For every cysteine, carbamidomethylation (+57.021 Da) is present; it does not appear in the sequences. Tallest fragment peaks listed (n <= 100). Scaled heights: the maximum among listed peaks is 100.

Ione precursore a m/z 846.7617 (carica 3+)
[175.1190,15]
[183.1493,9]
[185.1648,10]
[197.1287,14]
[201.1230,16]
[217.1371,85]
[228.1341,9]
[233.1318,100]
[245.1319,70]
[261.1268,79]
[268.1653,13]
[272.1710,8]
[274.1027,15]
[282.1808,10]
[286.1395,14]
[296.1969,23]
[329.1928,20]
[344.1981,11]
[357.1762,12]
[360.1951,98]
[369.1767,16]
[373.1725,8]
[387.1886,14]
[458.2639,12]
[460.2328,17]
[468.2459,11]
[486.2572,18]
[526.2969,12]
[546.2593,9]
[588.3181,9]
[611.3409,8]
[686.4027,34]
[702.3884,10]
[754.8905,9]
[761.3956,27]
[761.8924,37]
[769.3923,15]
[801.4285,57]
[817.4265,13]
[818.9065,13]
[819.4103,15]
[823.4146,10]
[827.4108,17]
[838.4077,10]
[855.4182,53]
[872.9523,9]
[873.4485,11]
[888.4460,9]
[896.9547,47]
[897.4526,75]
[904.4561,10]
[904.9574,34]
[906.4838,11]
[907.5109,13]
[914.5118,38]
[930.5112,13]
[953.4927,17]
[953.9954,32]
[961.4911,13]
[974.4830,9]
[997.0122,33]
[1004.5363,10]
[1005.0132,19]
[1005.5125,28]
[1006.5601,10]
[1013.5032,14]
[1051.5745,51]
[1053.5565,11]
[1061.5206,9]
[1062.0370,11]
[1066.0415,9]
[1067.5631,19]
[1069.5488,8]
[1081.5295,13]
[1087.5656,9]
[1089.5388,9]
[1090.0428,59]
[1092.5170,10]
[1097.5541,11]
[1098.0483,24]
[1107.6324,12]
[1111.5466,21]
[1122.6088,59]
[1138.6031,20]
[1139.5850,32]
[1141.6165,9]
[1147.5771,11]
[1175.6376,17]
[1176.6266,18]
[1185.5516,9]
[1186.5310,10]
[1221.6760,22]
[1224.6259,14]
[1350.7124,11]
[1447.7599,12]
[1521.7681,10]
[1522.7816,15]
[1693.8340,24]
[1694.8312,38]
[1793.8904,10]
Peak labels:
175.1190,y1 +R
272.1710,y2 +P
329.1928,y3 +G
460.2328,y4 +M
686.4027,y6 +LI
801.4285,y7 +D
914.5118,y8 +I
1051.5745,y9 +H
1122.6088,y10 +A
1221.6760,y11 +V
611.3409,y11(2+)
1350.7124,y12 +E
761.3956,y14(2+) +GN
818.9065,y15(2+) +D
1693.8340,y16 +G
896.9547,y17(2+) +V
953.4927,y18(2+) +L
997.0122,y19(2+) +S
1090.0428,y21(2+) +GE
1139.5850,y22(2+) +V
261.1268,b2 +M(ox)L
360.1951,b3 +V
546.2593,b5 +GE
838.4077,y16-18(2+)
888.4460,y17-17(2+)
1081.5295,y21-17(2+)
197.1287,b2-64
296.1969,b3-64
974.4830,b19-18(2+)
233.1318,a2
201.1230,internal SL
217.1371,internal IM-28
245.1319,internal IM
274.1027,internal GES
286.1395,internal VGE
373.1725,internal VGES
387.1886,internal GESL
761.8924,y14(2+) 13C
819.4103,y15(2+) 13C
897.4526,y17(2+) 13C
953.9954,y18(2+) 13C
1694.8312,y16 13C
Likeliest peptide: M(ox)LVGESLVGDGNEVAHIDLIMGPR - high, 99%
Formula: C108H180N30O36S2
Calculated mass: 2537.2618 Da
Precursor error: +0.6 ppm
Share of listed intensity explained: 63%
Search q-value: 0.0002
Precursor neutral mass: 2537.263 Da
Order not fixed by the main ion series: M1-L2, G4-E5, G11-N12

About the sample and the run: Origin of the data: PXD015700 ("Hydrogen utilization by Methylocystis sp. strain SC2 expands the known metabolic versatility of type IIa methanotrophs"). Source species: Methylocystis hydrogenophila. The protein sample was treated with trypsin for digestion. MS instrument: Q Exactive.